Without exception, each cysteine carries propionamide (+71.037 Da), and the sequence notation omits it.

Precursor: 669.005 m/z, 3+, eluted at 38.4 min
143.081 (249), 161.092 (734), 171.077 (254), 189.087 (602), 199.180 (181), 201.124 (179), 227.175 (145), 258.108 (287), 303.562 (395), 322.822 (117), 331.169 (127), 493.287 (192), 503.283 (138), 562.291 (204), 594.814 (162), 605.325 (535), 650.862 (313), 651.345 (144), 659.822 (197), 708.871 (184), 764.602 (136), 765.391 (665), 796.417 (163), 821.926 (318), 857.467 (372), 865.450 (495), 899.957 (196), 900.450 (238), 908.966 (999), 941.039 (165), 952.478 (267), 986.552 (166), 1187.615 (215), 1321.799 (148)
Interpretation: TSSSLNDISDKPEKDQLK (confident, 99%)
Calculated monoisotopic mass: 2004.0011 Da; Explained intensity: 65%; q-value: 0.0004; Species: Bos taurus
Ion assignments:
- 503.283: y4
- 857.467: y7
- 493.287: y8++
- 1187.615: y10
- 650.862: y11++
- 765.391: y13++
- 821.926: y14++
- 865.450: y15++
- 908.966: y16++
- 952.478: y17++
- 189.087: b2
- 899.957: y16-H2O++
- 900.450: y16-NH3++
- 171.077: b2-H2O
- 258.108: b3-H2O
- 161.092: a2
- 201.124: internal SL

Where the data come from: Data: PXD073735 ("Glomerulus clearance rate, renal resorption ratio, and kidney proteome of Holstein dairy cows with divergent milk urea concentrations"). Species of origin: Bos taurus. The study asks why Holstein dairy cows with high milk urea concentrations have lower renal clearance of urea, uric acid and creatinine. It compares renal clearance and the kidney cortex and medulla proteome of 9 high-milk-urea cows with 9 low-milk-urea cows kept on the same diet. Experimental condition: strain: German Holstein; material: kidney cortex and medulla; medium: total mixed ration, 15% crude protein. Protease used: trypsin. MS used: Q Exactive HF.